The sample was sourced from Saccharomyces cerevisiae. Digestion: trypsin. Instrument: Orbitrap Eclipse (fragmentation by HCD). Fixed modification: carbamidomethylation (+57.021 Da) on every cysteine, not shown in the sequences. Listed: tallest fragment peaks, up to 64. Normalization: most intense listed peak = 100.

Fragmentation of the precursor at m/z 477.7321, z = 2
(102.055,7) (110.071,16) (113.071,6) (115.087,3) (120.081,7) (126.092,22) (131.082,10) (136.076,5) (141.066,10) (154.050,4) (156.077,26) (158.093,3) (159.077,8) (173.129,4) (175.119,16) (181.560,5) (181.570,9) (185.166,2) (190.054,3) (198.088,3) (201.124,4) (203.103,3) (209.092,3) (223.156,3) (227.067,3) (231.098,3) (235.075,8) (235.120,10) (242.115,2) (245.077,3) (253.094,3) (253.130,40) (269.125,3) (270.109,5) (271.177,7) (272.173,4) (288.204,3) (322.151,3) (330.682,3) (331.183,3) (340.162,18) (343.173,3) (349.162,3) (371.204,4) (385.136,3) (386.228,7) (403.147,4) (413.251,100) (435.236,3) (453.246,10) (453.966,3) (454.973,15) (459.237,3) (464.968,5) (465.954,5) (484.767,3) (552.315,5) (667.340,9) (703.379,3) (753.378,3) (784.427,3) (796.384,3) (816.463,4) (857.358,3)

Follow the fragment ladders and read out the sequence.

Precursor neutral mass is 953.450 Da (m/z 477.7321, charge state 2+).

y ladder from the C-terminus, baseline water + proton = 19.018:
y1 156.077: +137.059 = H
y2 253.130: +97.053 = P
y3 340.162: +87.032 = S
y4 453.246: +113.084 = L/I
y5 552.315: +99.069 = V
y6 667.340: +115.025 = D
y7 796.384: +129.044 = E
Intact peptide (MH+) less the final y ion: 158.07 = perhaps A + S, or G + T (order unknown)

b ions read from the N-terminal end; the starting point is a proton (1.007):
b2 159.077: +158.070 = perhaps A + S, or G + T (order unknown)
b4 403.147: +244.070 = perhaps D + E, or M(+15.99) + P (order unknown)

Together the steps give [158.070]EDVLSPH, with each open stretch written as its mass. L is written for L/I.

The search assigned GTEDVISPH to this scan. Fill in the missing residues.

158.070 = GT (calculated 158.069)
Total: 953.445 Da calculated, 953.450 Da from the precursor.

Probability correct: 99%
Marked peaks:
imm. E 102.055
imm. H 110.071
a2 131.082
b2-H2O 141.066
y1 156.077
b2 159.077
y2-H2O 235.120
y2 253.130
b3-H2O 270.109
y3-H2O 322.151
y3 340.162
b4-H2O 385.136
b4 403.147
y4-H2O 435.236
y4 453.246
y5 552.315
y6 667.340
y7 796.384